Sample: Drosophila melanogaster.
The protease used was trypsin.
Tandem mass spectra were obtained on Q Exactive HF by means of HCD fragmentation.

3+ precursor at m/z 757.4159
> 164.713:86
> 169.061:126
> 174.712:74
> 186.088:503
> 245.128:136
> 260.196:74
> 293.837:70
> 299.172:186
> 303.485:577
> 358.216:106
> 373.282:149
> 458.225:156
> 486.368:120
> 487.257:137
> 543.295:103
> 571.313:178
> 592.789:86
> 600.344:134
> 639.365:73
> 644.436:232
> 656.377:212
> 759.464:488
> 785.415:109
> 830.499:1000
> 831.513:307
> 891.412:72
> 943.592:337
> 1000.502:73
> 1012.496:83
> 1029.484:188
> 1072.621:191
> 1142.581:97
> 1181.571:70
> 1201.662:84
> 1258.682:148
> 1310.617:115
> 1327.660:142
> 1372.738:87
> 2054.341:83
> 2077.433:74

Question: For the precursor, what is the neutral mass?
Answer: 2269.226 Da; that is (m/z − 1.00728) times 3.

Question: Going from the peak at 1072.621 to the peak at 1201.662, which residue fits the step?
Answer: The interval measures 129.041 and matches glutamate (E), residue mass 129.043.

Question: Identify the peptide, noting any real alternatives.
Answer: GQLPFIELNGEEIADSAIIIK
Confidence: very strong

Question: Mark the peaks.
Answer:
y8	830.499
b2	186.088
y7	759.464
y9	943.592
y6	644.436
b6	656.377
y10	1072.621
b3	299.172
y3	373.282
y12	1258.682
b12	1327.660
internal PFIE	487.257
internal PF	245.128
internal PFIEL	600.344
b2-NH3	169.061
y4	486.368
b12-NH3	1310.617
b7	785.415
internal LPF	358.216
b5	543.295
y13	1372.738
y11	1201.662
y2	260.196
b11-NH3	1181.571

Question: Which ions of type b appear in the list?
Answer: b2, b3, b5, b6, b7 and b12.

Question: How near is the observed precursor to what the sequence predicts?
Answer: theoretical_mz=757.4141; error=+2.3 ppm.